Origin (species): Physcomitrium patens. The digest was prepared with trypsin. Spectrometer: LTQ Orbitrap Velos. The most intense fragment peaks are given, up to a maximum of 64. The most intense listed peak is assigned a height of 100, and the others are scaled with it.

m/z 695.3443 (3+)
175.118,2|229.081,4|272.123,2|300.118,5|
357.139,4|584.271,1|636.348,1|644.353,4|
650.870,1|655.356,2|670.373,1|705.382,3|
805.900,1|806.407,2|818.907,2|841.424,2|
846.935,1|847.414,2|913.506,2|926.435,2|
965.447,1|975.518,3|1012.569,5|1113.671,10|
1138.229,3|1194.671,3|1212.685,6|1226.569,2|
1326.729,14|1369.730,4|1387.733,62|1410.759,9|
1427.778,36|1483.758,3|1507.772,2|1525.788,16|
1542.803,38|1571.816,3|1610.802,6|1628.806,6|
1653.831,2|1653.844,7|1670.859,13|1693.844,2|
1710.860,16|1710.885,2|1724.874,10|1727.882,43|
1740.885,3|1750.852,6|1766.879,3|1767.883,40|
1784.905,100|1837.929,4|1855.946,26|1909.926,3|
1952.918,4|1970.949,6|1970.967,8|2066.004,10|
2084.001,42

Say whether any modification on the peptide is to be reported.
Yes, modified as follows: acetylation on the N-terminus.

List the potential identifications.
[+42.0106]-ADAGGQDTNTVVSRPNAGRR
Match probability: 0.99

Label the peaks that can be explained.
175.118: y1
670.373: y6
913.506: y8
1012.569: y9
1212.685: y11
1326.729: y12
1427.778: y13
1542.803: y14
1670.859: y15
1727.882: y16
1784.905: y17
1855.946: y18
1970.967: y19
229.081: b2
300.118: b3
357.139: b4
1194.671: y11-H2O
655.356: y12-NH3(2+)
1410.759: y13-NH3
705.382: y13-H2O(2+)
1525.788: y14-NH3
1653.844: y15-NH3
1710.860: y16-NH3
1766.879: y17-H2O
1767.883: y17-NH3
1837.929: y18-H2O
272.123: a3
2084.001: precursor

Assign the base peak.
The peak at m/z 1784.905 is assigned to y17, which represents the last 17 residues (GGQDTNTVVSRPNAGRR), charge 1+.

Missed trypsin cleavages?
Yes; the enzyme missed 1, after R19.

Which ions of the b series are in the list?
b2, b3 and b4.

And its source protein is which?
J domain-containing protein (LOC112284708, A9SG89), residues 2 to 21.